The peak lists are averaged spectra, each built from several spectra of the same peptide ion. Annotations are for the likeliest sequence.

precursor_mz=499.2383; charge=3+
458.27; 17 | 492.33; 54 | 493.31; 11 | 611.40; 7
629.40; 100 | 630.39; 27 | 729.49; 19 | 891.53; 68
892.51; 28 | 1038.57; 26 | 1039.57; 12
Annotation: 492.33 [y4]; 629.40 [y5]; 891.53 [y7]; 1038.57 [y8]; 458.27 [b3]; 493.31 [y4 M+1]; 630.39 [y5 M+1]; 892.51 [y7 M+1]; 1039.57 [y8 M+1]
Interpretation: YFFFYVHSETR
Probability: 90%
PTMs: none
Molecular formula: C74H94N16O18
Residues whose order the peaks leave open: Y1-F3, Y5-V6, S8-R11

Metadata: Sample: Zea mays. Fragmentation = HCD. Fragment tolerance: 0.5 m/z.